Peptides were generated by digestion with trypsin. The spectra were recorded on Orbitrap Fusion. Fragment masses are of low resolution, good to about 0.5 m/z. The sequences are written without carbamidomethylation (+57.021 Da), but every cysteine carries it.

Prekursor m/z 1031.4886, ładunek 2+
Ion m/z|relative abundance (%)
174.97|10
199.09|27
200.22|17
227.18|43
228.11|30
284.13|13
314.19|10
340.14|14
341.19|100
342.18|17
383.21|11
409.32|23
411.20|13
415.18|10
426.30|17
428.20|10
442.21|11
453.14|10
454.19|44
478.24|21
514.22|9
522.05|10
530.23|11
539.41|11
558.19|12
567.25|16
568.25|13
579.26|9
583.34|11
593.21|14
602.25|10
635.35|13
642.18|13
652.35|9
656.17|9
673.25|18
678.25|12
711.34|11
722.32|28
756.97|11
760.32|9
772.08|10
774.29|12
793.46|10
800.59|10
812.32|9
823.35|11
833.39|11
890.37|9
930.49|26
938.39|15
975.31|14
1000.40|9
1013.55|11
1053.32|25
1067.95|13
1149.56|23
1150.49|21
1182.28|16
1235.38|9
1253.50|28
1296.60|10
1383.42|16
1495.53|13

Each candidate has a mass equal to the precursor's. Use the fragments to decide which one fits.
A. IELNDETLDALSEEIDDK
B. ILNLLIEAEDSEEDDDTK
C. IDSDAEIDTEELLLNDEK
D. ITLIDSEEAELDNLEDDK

Best fit: B
Matched b and y ion counts: 2 for A, 13 for B, 2 for C and 2 for D.

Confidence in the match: 0.99
Fragment matches: 478.24 -> y4; 593.21 -> y5; 722.32 -> y6; 938.39 -> y8; 1053.32 -> y9; 1182.28 -> y10; 1253.50 -> y11; 1495.53 -> y13; 227.18 -> b2; 341.19 -> b3; 454.19 -> b4; 567.25 -> b5; 833.39 -> y7-H2O; 1235.38 -> y11-H2O; 199.09 -> a2; 426.30 -> a4; 539.41 -> a5; 652.35 -> a6